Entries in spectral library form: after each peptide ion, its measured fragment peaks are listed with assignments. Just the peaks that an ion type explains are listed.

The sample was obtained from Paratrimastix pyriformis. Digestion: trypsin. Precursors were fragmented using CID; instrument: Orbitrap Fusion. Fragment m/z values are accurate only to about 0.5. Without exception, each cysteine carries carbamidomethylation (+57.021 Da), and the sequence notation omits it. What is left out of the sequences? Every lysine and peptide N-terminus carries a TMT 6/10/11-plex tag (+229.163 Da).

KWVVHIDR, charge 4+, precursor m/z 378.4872
[175.3,11.77] "y1",
[270.9,27.54] "y4(2+)",
[290.4,14.62] "y2",
[294.4,4.28] "b1(2+)",
[320.4,2.31] "y5(2+)",
[361.1,15.11] "y6-H2O(2+)",
[387.5,15.01] "b2(2+)",
[403.3,49.46] "y3",
[404.5,3.96] "y3 13C",
[436.9,79.69] "b3(2+)",
[446.4,10.97] "b7(3+)",
[486.4,100.00] "b4(2+)",
[540.4,32.03] "y4",
[554.8,22.67] "b5(2+)",
[639.3,2.93] "y5"
Estimated probability: 99%

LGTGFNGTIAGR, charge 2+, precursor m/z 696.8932
[286.2,5.32] "y3-NH3",
[303.1,2.42] "y3",
[315.3,10.47] "a1",
[343.3,19.27] "b1",
[400.2,8.30] "b2",
[416.1,3.18] "y4",
[473.3,4.21] "a3",
[501.3,9.87] "b3",
[558.3,11.25] "b4",
[574.2,6.51] "y6",
[671.3,4.18] "y7-NH3",
[677.3,7.15] "a5",
[688.0,100.00] "prec-H2O(2+)",
[705.3,6.49] "b5",
[819.3,10.66] "b6",
[835.5,5.82] "y8",
[876.5,6.43] "b7",
[892.4,18.90] "y9",
[893.6,2.11] "y9 13C",
[949.5,2.24] "a8",
[977.5,18.47] "b8",
[993.5,10.64] "y10",
[1032.5,2.93] "y11-H2O",
[1050.5,56.88] "y11",
[1051.3,10.38] "y11 13C",
[1062.6,2.34] "a9",
[1072.6,3.25] "b9-H2O",
[1090.6,13.75] "b9",
[1161.7,12.31] "b10",
[1218.7,12.18] "b11",
[1219.8,3.04] "b11 13C"
Estimated probability: 99%

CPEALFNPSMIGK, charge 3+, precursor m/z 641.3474
[217.2,3.87] "y2(2+)",
[376.3,12.55] "y1",
[377.2,3.45] "y1 13C",
[431.4,38.13] "y6(2+)",
[433.3,100.00] "y2",
[434.3,8.56] "y2 13C",
[474.2,6.90] "b6(2+)",
[488.3,9.04] "y7(2+)",
[531.3,6.52] "b7(2+)",
[546.4,44.02] "y3",
[547.4,5.88] "y3 13C",
[561.7,2.26] "y8(2+)",
[579.8,5.37] "b8(2+)",
[614.4,30.98] "b9-H2O(2+)",
[623.3,15.93] "b9(2+)",
[677.4,9.83] "y4",
[679.8,72.71] "b10-H2O(2+)",
[687.3,5.81] "b4",
[688.9,20.20] "b10(2+)",
[745.5,92.24] "b11(2+)",
[764.5,4.48] "y5",
[774.0,13.05] "b12(2+)",
[800.5,14.87] "b5",
[801.4,2.49] "b5 13C",
[861.5,12.62] "y6",
[947.5,11.88] "b6",
[1061.5,24.85] "b7",
[1062.5,7.06] "b7 13C"
Estimated probability: 99%

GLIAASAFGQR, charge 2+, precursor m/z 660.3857
[259.2,9.79] "a1",
[287.3,26.37] "b1",
[360.2,8.48] "y3",
[372.4,37.18] "a2",
[400.3,72.27] "b2",
[485.4,10.21] "a3",
[490.2,13.27] "y4-NH3",
[507.2,10.02] "y4",
[513.3,73.58] "b3",
[561.3,5.29] "y5-NH3",
[578.2,15.70] "y5",
[584.3,64.40] "b4",
[627.4,26.22] "a5",
[651.4,76.42] "prec-H2O(2+)",
[655.4,5.35] "b5",
[665.2,6.31] "y6",
[724.4,11.83] "b6-H2O",
[736.2,42.82] "y7",
[737.3,6.64] "y7 13C",
[742.5,28.69] "b6",
[795.6,26.25] "b7-H2O",
[807.4,100.00] "y8",
[808.4,5.32] "y8 13C",
[813.5,54.59] "b7",
[814.5,4.93] "b7 13C",
[920.5,76.12] "y9",
[932.5,5.27] "a8",
[960.6,48.73] "b8",
[1017.5,21.30] "b9",
[1033.5,13.61] "y10",
[1145.7,25.24] "b10",
[1146.6,5.88] "b10 13C"
Estimated probability: 99%